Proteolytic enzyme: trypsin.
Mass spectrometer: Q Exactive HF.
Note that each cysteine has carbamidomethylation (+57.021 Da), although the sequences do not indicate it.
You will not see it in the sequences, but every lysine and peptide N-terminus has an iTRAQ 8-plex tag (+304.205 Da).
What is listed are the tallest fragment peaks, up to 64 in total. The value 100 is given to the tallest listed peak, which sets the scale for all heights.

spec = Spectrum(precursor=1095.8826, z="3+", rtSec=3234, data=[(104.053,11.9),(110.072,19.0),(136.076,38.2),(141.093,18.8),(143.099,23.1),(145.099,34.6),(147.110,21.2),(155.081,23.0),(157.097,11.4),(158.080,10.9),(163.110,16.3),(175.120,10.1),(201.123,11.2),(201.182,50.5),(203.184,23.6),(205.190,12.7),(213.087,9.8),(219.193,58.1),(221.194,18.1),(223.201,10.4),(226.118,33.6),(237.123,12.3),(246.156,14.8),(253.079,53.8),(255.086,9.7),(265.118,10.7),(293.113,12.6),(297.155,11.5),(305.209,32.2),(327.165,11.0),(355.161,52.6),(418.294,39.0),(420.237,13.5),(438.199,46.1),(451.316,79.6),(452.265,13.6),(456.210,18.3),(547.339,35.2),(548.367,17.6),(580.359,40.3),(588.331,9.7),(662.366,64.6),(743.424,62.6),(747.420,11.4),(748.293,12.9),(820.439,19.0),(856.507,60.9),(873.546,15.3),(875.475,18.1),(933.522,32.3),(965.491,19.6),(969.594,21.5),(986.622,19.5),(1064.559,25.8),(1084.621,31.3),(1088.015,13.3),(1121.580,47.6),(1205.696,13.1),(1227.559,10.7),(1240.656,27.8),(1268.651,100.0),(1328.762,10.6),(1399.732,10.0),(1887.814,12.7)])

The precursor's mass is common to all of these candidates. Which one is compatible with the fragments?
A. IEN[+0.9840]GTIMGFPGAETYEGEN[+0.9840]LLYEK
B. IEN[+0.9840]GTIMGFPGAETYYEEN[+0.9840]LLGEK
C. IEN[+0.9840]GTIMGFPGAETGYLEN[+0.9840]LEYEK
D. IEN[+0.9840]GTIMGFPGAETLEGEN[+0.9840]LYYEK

The answer is IEN[+0.9840]GTIMGFPGAETYEGEN[+0.9840]LLYEK, option A. b and y ions matched: 15 for A, 11 for B, 11 for C and 11 for D.

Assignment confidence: confident, 98%
Explained peaks: b9 (1268.65) | y1 (451.32) | b3 (662.37) | y3 (743.42) | y4 (856.51) | int. PGAE (355.16) | b8 (1121.58) | y2 (580.36) | b1 (418.29) | immonium Y (136.08) | b2 (547.34) | int. PGA (226.12) | b6 (933.52) | y6 (1084.62) | a9 (1240.66) | b7 (1064.56) | int. PG (155.08) | y5 (969.59) | b5 (820.44) | int. PGAET (456.21) | int. YE (293.11) | int. TY-CO (237.12) | immonium M (104.05) | int. TY (265.12) | y9 (1399.73)